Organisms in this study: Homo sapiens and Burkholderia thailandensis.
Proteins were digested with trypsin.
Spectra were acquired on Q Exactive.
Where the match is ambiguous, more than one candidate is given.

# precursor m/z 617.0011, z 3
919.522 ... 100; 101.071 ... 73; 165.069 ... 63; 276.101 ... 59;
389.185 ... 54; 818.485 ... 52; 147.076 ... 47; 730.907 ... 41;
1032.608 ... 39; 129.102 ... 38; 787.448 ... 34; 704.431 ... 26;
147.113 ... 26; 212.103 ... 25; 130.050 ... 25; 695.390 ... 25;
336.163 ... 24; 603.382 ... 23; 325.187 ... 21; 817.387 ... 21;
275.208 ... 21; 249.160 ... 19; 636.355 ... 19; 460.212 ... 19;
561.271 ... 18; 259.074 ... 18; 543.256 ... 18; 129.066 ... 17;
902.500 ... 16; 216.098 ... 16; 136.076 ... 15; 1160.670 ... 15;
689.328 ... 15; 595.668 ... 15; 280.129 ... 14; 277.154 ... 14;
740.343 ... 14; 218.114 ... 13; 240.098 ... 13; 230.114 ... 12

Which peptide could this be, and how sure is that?
M[+15.9949]QLATQQLTNTSQLKK (confidence 99%)

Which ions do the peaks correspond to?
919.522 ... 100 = y_8; 101.071 ... 73 = imm(Q); 165.069 ... 63 = ?; 276.101 ... 59 = b_2;
389.185 ... 54 = b_3; 818.485 ... 52 = ?; 147.076 ... 47 = ?; 730.907 ... 41 = y_13++;
1032.608 ... 39 = y_9; 129.102 ... 38 = y_1-H2O; 787.448 ... 34 = y_14++; 704.431 ... 26 = y_6;
147.113 ... 26 = y_1; 212.103 ... 25 = b_2-CH4SO; 130.050 ... 25 = ?; 695.390 ... 25 = y_12++;
336.163 ... 24 = ?; 603.382 ... 23 = y_5; 325.187 ... 21 = b_3-CH4SO; 817.387 ... 21 = b_7;
275.208 ... 21 = y_2; 249.160 ... 19 = ?; 636.355 ... 19 = y_11-NH3++; 460.212 ... 19 = ?;
561.271 ... 18 = b_5; 259.074 ... 18 = b_2-NH3; 543.256 ... 18 = b_5-H2O; 129.066 ... 17 = ?;
902.500 ... 16 = y_8-NH3; 216.098 ... 16 = internal TN; 136.076 ... 15 = ?; 1160.670 ... 15 = y_10;
689.328 ... 15 = b_6; 595.668 ... 15 = parent-CH4SO+++; 280.129 ... 14 = ?; 277.154 ... 14 = ?;
740.343 ... 14 = ?; 218.114 ... 13 = ?; 240.098 ... 13 = ?; 230.114 ... 12 = internal TQ